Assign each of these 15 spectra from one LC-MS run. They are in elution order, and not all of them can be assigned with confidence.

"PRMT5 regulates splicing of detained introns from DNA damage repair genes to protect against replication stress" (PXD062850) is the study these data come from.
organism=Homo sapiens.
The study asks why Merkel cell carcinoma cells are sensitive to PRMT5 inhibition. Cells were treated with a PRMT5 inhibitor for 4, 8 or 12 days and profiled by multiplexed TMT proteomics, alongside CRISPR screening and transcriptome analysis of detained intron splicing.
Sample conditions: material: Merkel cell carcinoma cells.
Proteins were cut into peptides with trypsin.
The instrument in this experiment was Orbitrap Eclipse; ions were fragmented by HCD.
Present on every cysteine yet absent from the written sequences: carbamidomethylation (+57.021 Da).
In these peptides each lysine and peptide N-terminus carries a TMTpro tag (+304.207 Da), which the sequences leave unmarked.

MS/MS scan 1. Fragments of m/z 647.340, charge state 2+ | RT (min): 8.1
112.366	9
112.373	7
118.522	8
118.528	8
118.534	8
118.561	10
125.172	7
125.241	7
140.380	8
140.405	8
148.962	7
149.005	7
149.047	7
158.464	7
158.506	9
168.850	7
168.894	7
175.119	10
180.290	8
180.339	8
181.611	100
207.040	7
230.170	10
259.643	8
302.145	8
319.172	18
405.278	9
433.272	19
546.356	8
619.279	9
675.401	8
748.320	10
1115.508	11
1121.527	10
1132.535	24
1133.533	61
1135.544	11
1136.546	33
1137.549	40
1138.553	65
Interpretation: QIENGESGR
Posterior probability: 0.99
Mods: only the fixed ones | Share of listed intensity explained: 16% | Bonds covered: 5 of 8 | Source protein: Ubiquitin carboxyl-terminal hydrolase 11 (USP11, P51784) | Protein positions: 84-92 | Organism: Homo sapiens | Neutral mass: 1292.665 Da
Peak labels: 175.119 y1 | 319.172 y3 | 619.279 y6 | 748.320 y7 | 433.272 b1 | 546.356 b2 | 675.401 b3 | 302.145 y3-NH3 | 405.278 a1

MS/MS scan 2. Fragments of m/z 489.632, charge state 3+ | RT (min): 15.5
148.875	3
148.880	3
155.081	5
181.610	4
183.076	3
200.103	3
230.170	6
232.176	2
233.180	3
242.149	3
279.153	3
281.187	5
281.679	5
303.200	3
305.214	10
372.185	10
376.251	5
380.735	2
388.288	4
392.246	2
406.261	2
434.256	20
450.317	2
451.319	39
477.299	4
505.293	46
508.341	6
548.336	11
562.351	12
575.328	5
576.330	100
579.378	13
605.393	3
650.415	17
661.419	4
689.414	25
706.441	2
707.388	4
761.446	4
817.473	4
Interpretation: EAALQAQK
Posterior probability: 0.99
Mods: only the fixed ones | Share of listed intensity explained: 79% | Bonds covered: 7 of 7 | Source protein: Serine/threonine-protein kinase SMG1 (SMG1, Q96Q15) | Protein positions: 2225-2232 | Organism: Homo sapiens | Neutral mass: 1465.874 Da
Peak labels: 451.319 y1 | 579.378 y2 | 650.415 y3 | 434.256 b1 | 505.293 b2 | 576.330 b3 | 689.414 b4 | 817.473 b5 | 562.351 y2-NH3 | 281.679 y2-NH3^2 | 761.446 y4-NH3 | 406.261 a1 | 477.299 a2 | 548.336 a3 | 661.419 a4 | 200.103 internal QA | 242.149 internal LQ | 305.214 tag ion

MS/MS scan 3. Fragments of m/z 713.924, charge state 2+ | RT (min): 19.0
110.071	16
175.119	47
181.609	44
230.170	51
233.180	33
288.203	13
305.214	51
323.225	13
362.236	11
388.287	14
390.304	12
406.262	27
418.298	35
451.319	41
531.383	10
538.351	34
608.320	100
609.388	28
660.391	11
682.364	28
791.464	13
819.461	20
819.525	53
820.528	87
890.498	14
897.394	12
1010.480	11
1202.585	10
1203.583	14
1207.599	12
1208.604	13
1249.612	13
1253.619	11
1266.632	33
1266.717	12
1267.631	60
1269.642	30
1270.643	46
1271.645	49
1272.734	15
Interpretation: TSDPLASK
Posterior probability: 0.98
Mods: only the fixed ones | Share of listed intensity explained: 29% | Bonds covered: 5 of 7 | Source protein: Glutamine and serine-rich protein 1 (QSER1, Q2KHR3) | Protein positions: 1467-1474 | Organism: Homo sapiens | Neutral mass: 1425.833 Da
Peak labels: 451.319 y1 | 538.351 y2 | 609.388 y3 | 819.525 y5 | 406.262 b1 | 608.320 b3 | 305.214 tag ion

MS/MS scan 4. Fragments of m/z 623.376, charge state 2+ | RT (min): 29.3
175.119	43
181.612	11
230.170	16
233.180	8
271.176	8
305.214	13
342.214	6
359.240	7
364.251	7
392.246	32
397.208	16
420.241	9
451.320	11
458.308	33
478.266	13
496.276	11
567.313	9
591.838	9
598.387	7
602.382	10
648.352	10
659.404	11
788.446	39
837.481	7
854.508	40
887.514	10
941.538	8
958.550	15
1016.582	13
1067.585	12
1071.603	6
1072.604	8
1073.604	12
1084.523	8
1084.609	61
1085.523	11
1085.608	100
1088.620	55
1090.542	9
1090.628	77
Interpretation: SPLGEVAIR
Posterior probability: 0.99
Mods: only the fixed ones | Share of listed intensity explained: 40% | Bonds covered: 7 of 8 | Source protein: Copine-3 (CPNE3, O75131) | Protein positions: 476-484 | Organism: Homo sapiens | Neutral mass: 1244.737 Da
Peak labels: 175.119 y1 | 359.240 y3 | 458.308 y4 | 854.508 y8 | 392.246 b1 | 602.382 b3 | 659.404 b4 | 788.446 b5 | 887.514 b6 | 958.550 b7 | 271.176 y2-NH3 | 342.214 y3-NH3 | 837.481 y8-NH3 | 364.251 a1 | 397.208 internal PLGE | 496.276 internal PLGEV | 567.313 internal PLGEVA | 305.214 tag ion

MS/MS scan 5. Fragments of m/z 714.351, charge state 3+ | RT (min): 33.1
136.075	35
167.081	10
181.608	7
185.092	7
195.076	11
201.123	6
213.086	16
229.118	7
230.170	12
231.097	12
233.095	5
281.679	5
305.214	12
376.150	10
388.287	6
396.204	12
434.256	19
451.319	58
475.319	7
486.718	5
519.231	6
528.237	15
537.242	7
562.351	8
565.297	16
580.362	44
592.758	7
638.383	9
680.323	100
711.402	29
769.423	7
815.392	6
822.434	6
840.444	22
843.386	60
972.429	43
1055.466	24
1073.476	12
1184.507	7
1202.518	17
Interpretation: EMDYETEVEMEK
Posterior probability: 0.99
Mods: only the fixed ones | Share of listed intensity explained: 80% | Bonds covered: 11 of 11 | Source protein: Nuclear pore complex protein Nup160 (NUP160, Q12769) | Protein positions: 678-689 | Organism: Homo sapiens | Neutral mass: 2140.031 Da
Peak labels: 451.319 y1 | 580.362 y2 | 711.402 y3 | 840.444 y4 | 434.256 b1 | 565.297 b2 | 680.323 b3 | 843.386 b4 | 972.429 b5 | 1073.476 b6 | 1202.518 b7 | 562.351 y2-H2O | 281.679 y2-H2O^2 | 822.434 y4-H2O | 1055.466 b6-H2O | 1184.507 b7-H2O | 815.392 a4 | 201.123 internal EV-CO | 213.086 internal ET-H2O | 229.118 internal EV | 231.097 internal ET | 136.075 imm. Y | 305.214 tag ion

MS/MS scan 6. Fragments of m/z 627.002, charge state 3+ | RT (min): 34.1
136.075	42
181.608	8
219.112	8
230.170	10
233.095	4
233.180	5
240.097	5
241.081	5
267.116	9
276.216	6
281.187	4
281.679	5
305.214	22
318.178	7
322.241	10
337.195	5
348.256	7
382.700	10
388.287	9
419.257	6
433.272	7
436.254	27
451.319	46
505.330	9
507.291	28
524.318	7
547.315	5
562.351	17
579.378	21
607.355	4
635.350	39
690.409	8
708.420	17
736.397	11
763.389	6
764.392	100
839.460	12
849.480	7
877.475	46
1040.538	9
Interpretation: MAQELYMEQK
Posterior probability: 0.99
Mods: only the fixed ones | Share of listed intensity explained: 75% | Bonds covered: 9 of 9 | Source protein: Eukaryotic translation initiation factor 3 subunit B (EIF3B, P55884) | Protein positions: 763-772 | Organism: Homo sapiens | Neutral mass: 1877.984 Da
Peak labels: 451.319 y1 | 579.378 y2 | 708.420 y3 | 839.460 y4 | 436.254 b1 | 507.291 b2 | 635.350 b3 | 764.392 b4 | 877.475 b5 | 1040.538 b6 | 562.351 y2-NH3 | 281.679 y2-NH3^2 | 690.409 y3-H2O | 607.355 a3 | 736.397 a4 | 849.480 a5 | 136.075 imm. Y | 305.214 tag ion

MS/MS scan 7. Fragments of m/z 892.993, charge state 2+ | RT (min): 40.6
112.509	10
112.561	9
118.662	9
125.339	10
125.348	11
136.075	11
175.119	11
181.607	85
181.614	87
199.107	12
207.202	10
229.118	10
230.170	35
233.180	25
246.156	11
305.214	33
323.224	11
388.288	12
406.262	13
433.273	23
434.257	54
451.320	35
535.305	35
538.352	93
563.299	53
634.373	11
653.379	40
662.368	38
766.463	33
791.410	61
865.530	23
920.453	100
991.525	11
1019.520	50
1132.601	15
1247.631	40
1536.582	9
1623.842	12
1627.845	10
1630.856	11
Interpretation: EEVEEVLDSK
Posterior probability: 0.99
Mods: only the fixed ones | Share of listed intensity explained: 66% | Bonds covered: 9 of 9 | Source protein: Retinoic acid-induced protein 1 (RAI1, Q7Z5J4) | Protein positions: 902-911 | Organism: Homo sapiens | Neutral mass: 1783.971 Da
Peak labels: 451.320 y1 | 538.352 y2 | 653.379 y3 | 766.463 y4 | 865.530 y5 | 433.273 y5^2 | 434.257 b1 | 563.299 b2 | 662.368 b3 | 791.410 b4 | 920.453 b5 | 1019.520 b6 | 1132.601 b7 | 1247.631 b8 | 406.262 a1 | 535.305 a2 | 634.373 a3 | 991.525 a6 | 229.118 internal EV | 305.214 tag ion

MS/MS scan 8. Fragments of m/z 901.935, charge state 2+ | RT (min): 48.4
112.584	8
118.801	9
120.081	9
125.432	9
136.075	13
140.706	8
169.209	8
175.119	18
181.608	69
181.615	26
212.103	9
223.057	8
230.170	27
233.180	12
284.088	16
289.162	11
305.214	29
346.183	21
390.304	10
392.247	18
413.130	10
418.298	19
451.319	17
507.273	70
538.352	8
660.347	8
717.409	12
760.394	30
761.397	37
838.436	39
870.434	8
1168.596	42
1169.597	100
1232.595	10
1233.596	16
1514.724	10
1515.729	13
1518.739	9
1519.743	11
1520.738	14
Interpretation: SDPLM(ox)DTLSSM(ox)NR
Posterior probability: 0.90
Mods: oxidation on M5 and oxidation on M11 | Share of listed intensity explained: 24% | Bonds covered: 5 of 12 | Source protein: Putative E3 ubiquitin-protein ligase UBR7 (UBR7, Q8N806) | Protein positions: 354-366 | Organism: Homo sapiens | Neutral mass: 1801.855 Da
Peak labels: 175.119 y1 | 289.162 y2 | 392.247 b1 | 507.273 b2 | 717.409 b4 | 760.394 y7-CH4SO | 1232.595 y11-CH4SO | 305.214 tag ion

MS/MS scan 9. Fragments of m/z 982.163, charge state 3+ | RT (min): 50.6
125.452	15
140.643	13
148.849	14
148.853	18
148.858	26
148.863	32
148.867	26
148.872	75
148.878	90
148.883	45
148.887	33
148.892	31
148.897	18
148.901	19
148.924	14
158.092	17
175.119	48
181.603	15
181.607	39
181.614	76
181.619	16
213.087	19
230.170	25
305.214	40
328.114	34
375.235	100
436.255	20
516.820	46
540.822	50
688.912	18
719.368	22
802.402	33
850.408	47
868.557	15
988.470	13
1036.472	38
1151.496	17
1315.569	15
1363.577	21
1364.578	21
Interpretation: M(ox)KPDIVCIPDDADMGTADSLR
Posterior probability: 0.70
Other possibilities: MKPDIVCIP(ox)DDADMGTADSLR (0.15)
The doubt is over which residue is modified.
Source protein: Translation initiation factor eIF2B subunit gamma (EIF2B3, Q9NR50) | Protein positions: 71-91 | Organism: Homo sapiens | Neutral mass: 2943.467 Da
Peak labels, taking the likeliest candidate: 175.119 y1 | 375.235 y3 | 719.368 y7 | 850.408 y8 | 1036.472 y10 | 1151.496 y11 | 1363.577 y13 | 158.092 y1-NH3 | 328.114 internal PDD | 305.214 tag ion | 1364.578 y13 isotope

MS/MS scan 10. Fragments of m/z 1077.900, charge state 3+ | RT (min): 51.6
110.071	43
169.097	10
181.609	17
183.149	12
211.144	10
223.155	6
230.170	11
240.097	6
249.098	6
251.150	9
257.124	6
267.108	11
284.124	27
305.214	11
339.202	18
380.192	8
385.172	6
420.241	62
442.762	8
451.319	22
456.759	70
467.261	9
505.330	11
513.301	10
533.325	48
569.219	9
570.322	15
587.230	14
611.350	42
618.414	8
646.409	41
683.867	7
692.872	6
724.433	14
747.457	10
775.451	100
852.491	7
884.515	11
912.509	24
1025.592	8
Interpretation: DIIEHLNTSGAPADTSDPLQQICK
Posterior probability: 0.99
Mods: only the fixed ones | Share of listed intensity explained: 93% | Bonds covered: 12 of 23 | Source protein: Nuclear pore glycoprotein p62 (NUP62, P37198) | Protein positions: 453-476 | Organism: Homo sapiens | Neutral mass: 3230.678 Da
Peak labels: 451.319 y1 | 611.350 y2 | 724.433 y3 | 852.491 y4 | 420.241 b1 | 533.325 b2 | 646.409 b3 | 775.451 b4 | 912.509 b5 | 456.759 b5^2 | 1025.592 b6 | 513.301 b6^2 | 570.322 b7^2 | 692.872 b10^2 | 683.867 b10-H2O^2 | 505.330 a2 | 618.414 a3 | 747.457 a4 | 884.515 a5 | 169.097 internal AP | 183.149 internal PL-CO | 211.144 internal PL | 223.155 internal HL-CO | 249.098 internal EH-H2O | 251.150 internal HL | 257.124 internal QQ | 267.108 internal EH | 284.124 internal PAD | 339.202 internal PLQ | 380.192 internal IEH | 385.172 internal PADT | 467.261 internal PLQQ | 587.230 internal PADTSD | 110.071 imm. H | 305.214 tag ion

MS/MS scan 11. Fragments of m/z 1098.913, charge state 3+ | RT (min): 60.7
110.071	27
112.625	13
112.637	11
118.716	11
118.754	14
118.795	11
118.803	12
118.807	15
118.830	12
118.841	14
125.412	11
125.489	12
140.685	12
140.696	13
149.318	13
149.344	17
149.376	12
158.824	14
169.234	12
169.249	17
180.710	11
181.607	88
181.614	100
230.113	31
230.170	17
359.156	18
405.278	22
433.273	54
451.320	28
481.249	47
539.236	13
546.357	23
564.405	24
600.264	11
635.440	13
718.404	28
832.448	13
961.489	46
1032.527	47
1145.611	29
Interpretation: QLGDNEAITQEIVGCAHLENYALK
Posterior probability: 0.90
Mods: only the fixed ones | Share of listed intensity explained: 40% | Bonds covered: 10 of 23 | Source protein: Vacuolar protein sorting-associated protein VTA1 homolog (VTA1, Q9NP79) | Protein positions: 73-96 | Organism: Homo sapiens | Neutral mass: 3293.717 Da
Peak labels: 451.320 y1 | 564.405 y2 | 635.440 y3 | 433.273 b1 | 546.357 b2 | 718.404 b4 | 832.448 b5 | 961.489 b6 | 1032.527 b7 | 1145.611 b8 | 405.278 a1 | 359.156 internal TQE | 110.071 imm. H

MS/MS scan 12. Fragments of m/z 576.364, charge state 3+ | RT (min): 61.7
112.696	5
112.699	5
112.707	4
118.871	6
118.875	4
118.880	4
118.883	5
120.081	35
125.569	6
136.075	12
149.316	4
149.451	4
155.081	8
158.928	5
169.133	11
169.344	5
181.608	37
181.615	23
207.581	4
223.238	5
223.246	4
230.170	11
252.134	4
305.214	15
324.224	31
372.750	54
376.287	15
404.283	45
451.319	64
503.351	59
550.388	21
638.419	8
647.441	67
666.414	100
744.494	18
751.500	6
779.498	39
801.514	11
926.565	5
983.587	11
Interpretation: VVYIFGPPVK
Posterior probability: 0.99
Mods: only the fixed ones | Share of listed intensity explained: 80% | Bonds covered: 9 of 9 | Source protein: GMP synthase [glutamine-hydrolyzing] (GMPS, P49915) | Protein positions: 560-569 | Organism: Homo sapiens | Neutral mass: 1726.070 Da
Peak labels: 451.319 y1 | 550.388 y2 | 647.441 y3 | 324.224 y3^2 | 744.494 y4 | 372.750 y4^2 | 801.514 y5 | 404.283 b1 | 503.351 b2 | 666.414 b3 | 779.498 b4 | 926.565 b5 | 983.587 b6 | 376.287 a1 | 638.419 a3 | 751.500 a4 | 155.081 internal GP | 252.134 internal GPP | 120.081 imm. F | 136.075 imm. Y | 305.214 tag ion

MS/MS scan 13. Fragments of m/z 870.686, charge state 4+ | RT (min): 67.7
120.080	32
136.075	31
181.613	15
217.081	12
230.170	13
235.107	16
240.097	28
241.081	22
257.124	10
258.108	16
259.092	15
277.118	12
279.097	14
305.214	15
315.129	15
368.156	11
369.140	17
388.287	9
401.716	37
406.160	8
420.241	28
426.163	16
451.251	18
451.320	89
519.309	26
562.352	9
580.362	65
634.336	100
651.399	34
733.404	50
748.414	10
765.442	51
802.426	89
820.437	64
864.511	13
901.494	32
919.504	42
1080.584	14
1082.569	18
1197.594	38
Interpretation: DVDVSVYDFEEEQQEGLLSEVNAEK
Posterior probability: 0.99
Mods: only the fixed ones | Share of listed intensity explained: 88% | Bonds covered: 14 of 24 | Source protein: Transcriptional repressor CTCF (CTCF, P49711) | Protein positions: 220-244 | Organism: Homo sapiens | Neutral mass: 3478.715 Da
Peak labels: 451.320 y1 | 580.362 y2 | 651.399 y3 | 765.442 y4 | 864.511 y5 | 1080.584 y7 | 420.241 b1 | 519.309 b2 | 634.336 b3 | 733.404 b4 | 820.437 b5 | 919.504 b6 | 1082.569 b7 | 1197.594 b8 | 562.352 y2-H2O | 748.414 y4-NH3 | 802.426 b5-H2O | 901.494 b6-H2O | 217.081 internal SE | 240.097 internal EQ-H2O | 241.081 internal EE-H2O | 257.124 internal QQ | 258.108 internal EQ | 259.092 internal EE | 277.118 internal FE | 279.097 internal YD | 315.129 internal QEG | 406.160 internal FEE | 426.163 internal YDF | 120.080 imm. F | 136.075 imm. Y | 305.214 tag ion

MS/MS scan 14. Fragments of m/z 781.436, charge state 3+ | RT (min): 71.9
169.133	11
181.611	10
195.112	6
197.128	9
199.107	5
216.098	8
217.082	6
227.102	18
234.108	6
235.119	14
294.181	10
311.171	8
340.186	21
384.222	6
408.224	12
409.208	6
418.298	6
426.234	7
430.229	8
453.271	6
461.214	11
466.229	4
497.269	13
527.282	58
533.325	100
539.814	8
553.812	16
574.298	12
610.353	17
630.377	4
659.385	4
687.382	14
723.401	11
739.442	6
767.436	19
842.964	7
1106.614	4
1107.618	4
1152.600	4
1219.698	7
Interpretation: LDPHPELLPELGSLPPVNT
Posterior probability: 0.99
Mods: only the fixed ones | Share of listed intensity explained: 91% | Bonds covered: 11 of 18 | Source protein: Histone-lysine N-methyltransferase EHMT2 (EHMT2, Q96KQ7) | Protein positions: 1192-1210 | Organism: Homo sapiens | Neutral mass: 2341.286 Da
Peak labels: 234.108 y2 | 430.229 y4 | 527.282 y5 | 418.298 b1 | 533.325 b2 | 630.377 b3 | 767.436 b4 | 384.222 b4^2 | 497.269 b6^2 | 1106.614 b7 | 553.812 b7^2 | 1219.698 b8 | 610.353 b8^2 | 723.401 b10^2 | 216.098 y2-H2O | 217.082 y2-NH3 | 842.964 b13-H2O^2 | 739.442 a4 | 169.133 internal PV-CO | 195.112 internal PP | 197.128 internal PV | 199.107 internal PE-CO | 227.102 internal PE | 235.119 internal PH | 294.181 internal PPV | 311.171 internal PVN | 340.186 internal PEL | 408.224 internal PPVN | 453.271 internal PELL | 461.214 internal PHPE | 574.298 internal PHPEL | 687.382 internal PHPELL | 1107.618 b7 isotope

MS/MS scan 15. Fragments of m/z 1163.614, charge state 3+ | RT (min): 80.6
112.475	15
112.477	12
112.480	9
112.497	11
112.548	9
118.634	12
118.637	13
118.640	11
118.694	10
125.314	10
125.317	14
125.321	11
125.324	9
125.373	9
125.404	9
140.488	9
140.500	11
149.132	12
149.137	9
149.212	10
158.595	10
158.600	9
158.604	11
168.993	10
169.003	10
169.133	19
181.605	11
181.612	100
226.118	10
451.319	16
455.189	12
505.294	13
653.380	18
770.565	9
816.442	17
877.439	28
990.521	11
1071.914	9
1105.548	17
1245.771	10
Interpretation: AEWADIDPVPQNDGPNPVVQIIYSDK
Posterior probability: 0.90
Mods: only the fixed ones | Share of listed intensity explained: 23% | Bonds covered: 7 of 25 | Source protein: Protein farnesyltransferase/geranylgeranyltransferase type-1 subunit alpha (FNTA, P49354) | Protein positions: 70-95 | Organism: Homo sapiens | Neutral mass: 3487.820 Da
Peak labels: 451.319 y1 | 653.380 y3 | 816.442 y4 | 505.294 b2 | 877.439 b5 | 990.521 b6 | 1105.548 b7 | 455.189 internal PQND